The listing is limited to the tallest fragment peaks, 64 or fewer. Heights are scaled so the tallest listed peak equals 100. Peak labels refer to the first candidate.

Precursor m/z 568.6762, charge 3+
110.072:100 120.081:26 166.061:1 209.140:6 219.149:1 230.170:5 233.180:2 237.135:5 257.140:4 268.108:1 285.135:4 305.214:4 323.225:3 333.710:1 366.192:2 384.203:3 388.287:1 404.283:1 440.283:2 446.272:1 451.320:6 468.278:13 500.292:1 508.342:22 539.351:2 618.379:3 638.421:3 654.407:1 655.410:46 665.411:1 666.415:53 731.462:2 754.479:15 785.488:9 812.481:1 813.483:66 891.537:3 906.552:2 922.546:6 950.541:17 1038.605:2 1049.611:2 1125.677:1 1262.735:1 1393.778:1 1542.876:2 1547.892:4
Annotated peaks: 110.07: immonium H, 120.08: immonium F, 209.14: internal-HV-CO, 237.14: internal-HV, 257.14: internal-FH-CO, 285.14: internal-FH, 305.21: cleaved tag, 384.20: internal-VFH, 440.28: a1, 446.27: y5^2, 451.32: y1, 468.28: b1, 508.34: y2, 539.35: a2, 638.42: a3, 655.41: y3, 666.42: b3, 754.48: y4, 785.49: a4, 813.48: b4, 891.54: y5, 922.55: a5, 950.54: b5, 1038.61: y6, 1049.61: b6
Best hit: (tmtpro)-YVVFHVFGK(tmtpro), probability 0.99
Formula: C72[13C]14H128N14[15N]4O17
Theoretical neutral mass: 1703.0056 Da
Precursor mass error: +0.7 ppm
Intensity explained: 91%
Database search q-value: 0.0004
Source protein: von Willebrand factor (VWF, A0A9F2R5I8)
Position in protein: 650-658

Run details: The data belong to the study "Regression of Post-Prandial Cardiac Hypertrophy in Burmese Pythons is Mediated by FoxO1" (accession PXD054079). The sample was taken from Python bivittatus. Experimental condition: material: heart ventricle tissue; mixed: pooled feeding timepoints (TMT multiplex). Protease used: trypsin. Acquired on Q Exactive HF-X. Fragments with a clear isotope pattern were recalculated as singly charged ions.